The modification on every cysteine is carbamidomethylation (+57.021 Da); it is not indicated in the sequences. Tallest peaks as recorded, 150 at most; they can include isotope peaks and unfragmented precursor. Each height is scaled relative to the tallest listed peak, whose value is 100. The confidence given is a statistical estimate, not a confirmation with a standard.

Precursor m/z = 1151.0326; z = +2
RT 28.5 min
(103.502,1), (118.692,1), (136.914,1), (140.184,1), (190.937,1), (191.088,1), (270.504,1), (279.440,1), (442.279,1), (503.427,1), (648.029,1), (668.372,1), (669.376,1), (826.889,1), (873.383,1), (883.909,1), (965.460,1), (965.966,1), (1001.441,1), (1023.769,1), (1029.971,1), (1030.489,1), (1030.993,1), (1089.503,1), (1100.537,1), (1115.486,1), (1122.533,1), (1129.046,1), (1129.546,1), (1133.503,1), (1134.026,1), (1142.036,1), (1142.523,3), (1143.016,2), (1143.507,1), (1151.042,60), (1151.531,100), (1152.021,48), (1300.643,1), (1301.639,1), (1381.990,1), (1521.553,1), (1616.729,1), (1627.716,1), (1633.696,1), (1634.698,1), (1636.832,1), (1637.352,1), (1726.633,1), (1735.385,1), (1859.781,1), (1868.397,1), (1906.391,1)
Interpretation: LEEYNSHQSLCNGTPEGPLR (prob. 0.90)
Theoretical neutral mass: 2300.0492 Da | Error: +0.6 ppm
Assignments: 442.28 [y4], 668.37 [y6], 669.38 [y6 iso1], 826.89 [y15^2], 873.38 [b7], 883.91 [y16^2], 965.46 [y17^2], 965.97 [y17^2 iso1], 1001.44 [b8], 1029.97 [y18^2], 1100.54 [y10], 1142.04 [precursor-H2O^2], 1142.52 [precursor-NH3^2], 1143.02 [precursor-NH3^2 iso1], 1151.04 [precursor^2], 1300.64 [y12], 1301.64 [y12 iso1], 1633.70 [b14], 1634.70 [b14 iso1], 1859.78 [b16]

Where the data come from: Sample conditions: run type: standard. The data were collected using HCD fragmentation. Origin: chemical peptide synthesis.